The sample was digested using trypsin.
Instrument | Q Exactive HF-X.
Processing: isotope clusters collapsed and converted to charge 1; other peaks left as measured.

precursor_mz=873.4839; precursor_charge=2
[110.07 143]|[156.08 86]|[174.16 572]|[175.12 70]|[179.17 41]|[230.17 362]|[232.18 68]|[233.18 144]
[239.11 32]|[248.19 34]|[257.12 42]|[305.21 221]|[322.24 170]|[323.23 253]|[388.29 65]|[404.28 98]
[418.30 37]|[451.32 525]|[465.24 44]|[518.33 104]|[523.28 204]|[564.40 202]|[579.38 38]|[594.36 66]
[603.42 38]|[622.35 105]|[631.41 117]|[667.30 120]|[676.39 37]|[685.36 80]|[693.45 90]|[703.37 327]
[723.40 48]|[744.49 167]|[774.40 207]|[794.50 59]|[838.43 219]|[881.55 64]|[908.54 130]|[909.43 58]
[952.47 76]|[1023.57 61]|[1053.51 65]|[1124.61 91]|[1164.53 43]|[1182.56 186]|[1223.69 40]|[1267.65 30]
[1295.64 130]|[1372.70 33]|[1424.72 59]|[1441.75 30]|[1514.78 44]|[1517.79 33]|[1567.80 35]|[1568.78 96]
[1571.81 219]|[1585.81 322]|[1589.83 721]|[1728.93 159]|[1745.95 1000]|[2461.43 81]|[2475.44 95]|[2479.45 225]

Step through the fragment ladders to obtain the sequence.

Precursor neutral mass is 1744.953 Da (m/z 873.4839, charge state 2+).

y ions, from the C-terminus, starting at water plus a proton (19.018):
y1 451.32: +432.30 = K(+304.21)
y2 564.40: +113.08 = L/I
y3 693.45: +129.05 = E
y4 794.50: +101.05 = T
y5 908.54: +114.04 = N
y6 1023.57: +115.03 = D
y7 1124.61: +101.04 = T
y8 1223.69: +99.08 = V
Difference between MH+ and the last y ion: 522.27 = a mass that would fit A + M(+15.99), or M + S, after taking off the terminal +304.21

The b series goes from the N-terminus, and its starting value is a proton (1.007):
b ion 523.28: +522.27 = a mass that would fit A + M(+15.99), or M + S, after taking off the terminal +304.21
b ion 622.35: +99.07 = V
b ion 723.40: +101.05 = T
b ion 838.43: +115.03 = D
b ion 952.47: +114.04 = N
b ion 1053.51: +101.04 = T
b ion 1182.56: +129.05 = E
b ion 1295.64: +113.08 = L/I
From the final b ion to the full peptide (MH+, water subtracted): 432.31 = K(+304.21)

The steps fix [522.27]VTDNTELK(+304.21), where a mass stands for residues that they leave open. L = Leu or Ile.

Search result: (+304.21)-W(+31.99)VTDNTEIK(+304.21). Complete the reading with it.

522.27: (+304.21)-W(+31.99), 522.276 by calculation
The whole peptide comes to 1744.949 Da, against 1744.953 measured.

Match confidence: probable
Interpreted peaks: 451.32 is y1; 564.40 is y2; 693.45 is y3; 794.50 is y4; 908.54 is y5; 1023.57 is y6; 1124.61 is y7; 1223.69 is y8; 523.28 is b1; 622.35 is b2; 723.40 is b3; 838.43 is b4; 952.47 is b5; 1053.51 is b6; 1182.56 is b7; 1295.64 is b8; 594.36 is a2; 1267.65 is a8; 1745.95 is p; 305.21 is tag ion